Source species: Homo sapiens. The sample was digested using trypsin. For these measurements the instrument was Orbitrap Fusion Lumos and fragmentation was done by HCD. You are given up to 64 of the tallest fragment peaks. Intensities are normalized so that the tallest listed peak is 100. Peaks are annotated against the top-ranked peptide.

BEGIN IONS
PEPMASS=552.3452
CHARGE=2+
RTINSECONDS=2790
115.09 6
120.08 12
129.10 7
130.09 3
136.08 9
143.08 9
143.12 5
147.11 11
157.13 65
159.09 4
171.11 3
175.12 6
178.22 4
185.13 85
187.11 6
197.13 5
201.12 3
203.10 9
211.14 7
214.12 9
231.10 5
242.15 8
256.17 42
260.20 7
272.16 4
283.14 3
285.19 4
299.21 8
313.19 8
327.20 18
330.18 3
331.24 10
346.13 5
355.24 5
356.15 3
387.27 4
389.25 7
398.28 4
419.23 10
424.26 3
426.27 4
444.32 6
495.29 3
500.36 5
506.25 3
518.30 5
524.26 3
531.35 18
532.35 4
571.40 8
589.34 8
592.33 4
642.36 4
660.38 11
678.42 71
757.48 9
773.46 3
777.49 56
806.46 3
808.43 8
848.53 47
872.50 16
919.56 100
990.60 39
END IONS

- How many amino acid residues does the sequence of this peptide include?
  The peptide is 11 residues long.

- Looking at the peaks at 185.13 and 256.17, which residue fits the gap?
  Gap 71.04: alanine (A), residue mass 71.04.

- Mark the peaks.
  115.09 int. AA-CO
120.08 imm(F)
129.10 y1-H2O
130.09 y1-NH3
143.08 int. AA
143.12 int. AV-CO
147.11 y1
157.13 a2
171.11 int. AV
185.13 b2
201.12 int. SL
214.12 int. AAA
242.15 int. AAV
256.17 b3
260.20 y2
272.16 int. SLA
299.21 a4
313.19 int. AAAV
327.20 b4
331.24 y3
389.25 y7²⁺
398.28 a5
419.23 int. FSLA
426.27 b5
444.32 y4
531.35 y5
642.36 b7-H2O
660.38 b7
678.42 y6
773.46 b8
777.49 y7
848.53 y8
919.56 y9
990.60 y10

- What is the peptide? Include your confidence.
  {"LAAAVFSLAIK": "99%"}

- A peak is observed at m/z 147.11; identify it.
  That peak, m/z 147.11, is y1: the last residue (K), charge 1+.

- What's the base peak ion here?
  m/z 919.56 is due to y9, that is, the last 9 residues (AAVFSLAIK), charge 1+.

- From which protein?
  Outer mitochondrial transmembrane helix translocase (ATAD1, Q8NBU5), residues 173 to 183.